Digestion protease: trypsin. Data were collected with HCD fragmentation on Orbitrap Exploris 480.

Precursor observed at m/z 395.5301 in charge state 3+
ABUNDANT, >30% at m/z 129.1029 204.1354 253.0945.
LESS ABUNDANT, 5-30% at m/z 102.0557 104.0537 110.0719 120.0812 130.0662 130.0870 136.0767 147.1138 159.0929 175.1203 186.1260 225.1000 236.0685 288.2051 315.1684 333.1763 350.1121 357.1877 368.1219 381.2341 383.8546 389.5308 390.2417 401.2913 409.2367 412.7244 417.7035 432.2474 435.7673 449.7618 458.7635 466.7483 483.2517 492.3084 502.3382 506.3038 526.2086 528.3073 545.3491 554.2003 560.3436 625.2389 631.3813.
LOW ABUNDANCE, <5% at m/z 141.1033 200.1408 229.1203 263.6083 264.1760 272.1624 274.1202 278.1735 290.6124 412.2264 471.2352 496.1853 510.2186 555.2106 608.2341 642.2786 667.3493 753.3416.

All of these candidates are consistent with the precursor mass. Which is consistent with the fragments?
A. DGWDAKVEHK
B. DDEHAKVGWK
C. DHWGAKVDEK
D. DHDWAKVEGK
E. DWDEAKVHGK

D (DHDWAKVEGK). Matched b and y ions per candidate: 1 for A, 1 for B, 4 for C, 13 for D and 2 for E.

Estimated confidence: very strong
Ions assigned:
- y1 +K, 147.1138
- y2 +G, 204.1354
- y3 +E, 333.1763
- y4 +V, 432.2474
- y5 +K, 560.3436
- y6 +A, 631.3813
- y7^2 +W, 409.2367
- y8^2 +D, 466.7483
- y9^3 +H, 357.1877
- b2 +DH, 253.0945
- b3 +D, 368.1219
- b4 +W, 554.2003
- b5 +A, 625.2389
- b6 +K, 753.3416
- y1-H2O, 129.1029
- y1-NH3, 130.0870
- y2-H2O, 186.1260
- y3-H2O, 315.1684
- y5-NH3^2, 272.1624
- b3-H2O, 350.1121
- b7-H2O^2, 417.7035
- a2, 225.1000
- a4, 526.2086
- precursor-H2O^3, 389.5308
- int. AK, 200.1408
- int. VE, 229.1203
- imm E, 102.0557
- imm H, 110.0719
- imm W, 159.0929